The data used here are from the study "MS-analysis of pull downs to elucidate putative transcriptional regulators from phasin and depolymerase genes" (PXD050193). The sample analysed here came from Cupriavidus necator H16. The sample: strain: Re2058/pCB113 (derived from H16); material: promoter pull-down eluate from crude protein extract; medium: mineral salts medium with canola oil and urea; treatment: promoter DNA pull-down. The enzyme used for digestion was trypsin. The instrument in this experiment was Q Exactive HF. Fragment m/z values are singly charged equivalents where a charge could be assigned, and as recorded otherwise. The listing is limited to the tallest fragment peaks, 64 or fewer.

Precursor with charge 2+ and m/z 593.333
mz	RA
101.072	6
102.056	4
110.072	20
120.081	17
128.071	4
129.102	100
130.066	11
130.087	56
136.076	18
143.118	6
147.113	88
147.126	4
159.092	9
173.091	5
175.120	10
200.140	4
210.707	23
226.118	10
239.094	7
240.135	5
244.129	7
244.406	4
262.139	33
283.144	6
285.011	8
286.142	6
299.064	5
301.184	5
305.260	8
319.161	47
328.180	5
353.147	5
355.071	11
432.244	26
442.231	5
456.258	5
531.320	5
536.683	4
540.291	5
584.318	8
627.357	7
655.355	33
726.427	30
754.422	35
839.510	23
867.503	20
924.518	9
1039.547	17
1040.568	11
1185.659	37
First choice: [Acetyl]-RGTVQAVLGDK
Certainty: low, 50%
Labelled peaks:
  147.113 y1
  262.139 y2
  319.161 y3
  432.244 y4
  531.320 y5
  456.258 b4
  584.318 b5
  655.355 b6
  328.180 b6^2+
  754.422 b7
  867.503 b8
  924.518 b9
  1039.547 b10
  129.102 y1-18
  130.087 y1-17
  244.129 y2-18
  627.357 a6
  726.427 a7
  839.510 a8
  1185.659 precursor
  286.142 internal LGD
  101.072 Imm-Q